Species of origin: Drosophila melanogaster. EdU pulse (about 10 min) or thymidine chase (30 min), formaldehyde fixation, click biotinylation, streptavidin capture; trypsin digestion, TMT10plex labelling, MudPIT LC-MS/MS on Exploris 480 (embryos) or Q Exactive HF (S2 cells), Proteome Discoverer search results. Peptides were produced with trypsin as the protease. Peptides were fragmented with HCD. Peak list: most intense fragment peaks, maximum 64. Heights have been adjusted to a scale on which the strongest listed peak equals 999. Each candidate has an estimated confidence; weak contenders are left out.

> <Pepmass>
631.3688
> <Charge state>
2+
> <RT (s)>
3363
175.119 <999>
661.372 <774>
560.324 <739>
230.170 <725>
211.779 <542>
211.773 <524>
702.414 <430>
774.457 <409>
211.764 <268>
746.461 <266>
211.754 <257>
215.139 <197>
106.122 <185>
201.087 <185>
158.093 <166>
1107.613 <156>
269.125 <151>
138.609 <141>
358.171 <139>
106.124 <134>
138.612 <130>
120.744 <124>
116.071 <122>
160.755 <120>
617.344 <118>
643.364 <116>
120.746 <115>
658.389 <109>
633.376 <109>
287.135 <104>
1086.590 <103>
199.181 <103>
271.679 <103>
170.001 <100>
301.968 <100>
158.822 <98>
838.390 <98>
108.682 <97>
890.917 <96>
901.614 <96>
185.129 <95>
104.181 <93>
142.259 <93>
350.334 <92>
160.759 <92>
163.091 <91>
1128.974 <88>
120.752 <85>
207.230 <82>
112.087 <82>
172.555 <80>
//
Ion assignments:
175.119 → y1 +R
702.414 → y6
560.324 → b3 +[TMT6plex]-KSD
661.372 → b4 +T
774.457 → b5 +I
158.093 → y1-NH3
287.135 → y2-NH3
358.171 → y3-NH3
643.364 → b4-H2O
633.376 → a4
746.461 → a5
112.087 → imm(R-NH3)
230.170 → intact tag
Likeliest peptide: [TMT6plex]-KSDTIIAER
Reliability: 0.35
Also possible: K[TMT6plex]SDTIIAER (prob. 0.05)
Same sequence; the site is what is uncertain.
Neutral mass: 1260.723 Da